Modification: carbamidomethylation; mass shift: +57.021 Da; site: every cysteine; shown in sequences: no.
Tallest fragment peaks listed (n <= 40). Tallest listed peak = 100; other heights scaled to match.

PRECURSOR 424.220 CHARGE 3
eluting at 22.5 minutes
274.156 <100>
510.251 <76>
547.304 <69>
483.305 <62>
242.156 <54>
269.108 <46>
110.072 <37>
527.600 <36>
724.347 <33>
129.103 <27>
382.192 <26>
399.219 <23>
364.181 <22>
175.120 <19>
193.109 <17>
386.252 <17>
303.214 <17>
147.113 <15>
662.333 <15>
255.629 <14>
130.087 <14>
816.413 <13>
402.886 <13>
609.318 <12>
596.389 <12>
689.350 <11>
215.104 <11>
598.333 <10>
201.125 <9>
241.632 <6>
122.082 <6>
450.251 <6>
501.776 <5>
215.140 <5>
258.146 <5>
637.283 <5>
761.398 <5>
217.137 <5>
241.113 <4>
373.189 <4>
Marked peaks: 175.120 -> y1+ +R, 303.214 -> y2+ +K, 450.251 -> y3+ +M[+15.9949], 547.304 -> y4+ +P, 274.156 -> y4++, 662.333 -> y5+ +D, 761.398 -> y6+ +V, 501.776 -> y8++ +LQ, 269.108 -> b2+ +HM, 382.192 -> b3+ +L, 510.251 -> b4+ +Q, 255.629 -> b4++, 609.318 -> b5+ +V, 724.347 -> b6+ +D, 386.252 -> y3-CH4SO+, 483.305 -> y4-CH4SO+, 242.156 -> y4-CH4SO++, 598.333 -> y5-CH4SO+, 364.181 -> b3-H2O+, 241.113 -> a2+, 402.886 -> parent-CH4SO+++, 215.104 -> int VD, 373.189 -> int MLQ, 110.072 -> immonium H
Sequence: HMLQVDPM[+15.9949]KR
Conf.: 0.99
Other possibilities: none found
Mods: oxidation on M8; Explained intensity: 77%; Cleavages seen: 8 of 9; Protein's organism: Homo sapiens; Precursor neutral mass: 1269.638 Da

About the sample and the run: The sample derives from Homo sapiens. Proteins were digested with trypsin. Fragment ions were generated by HCD.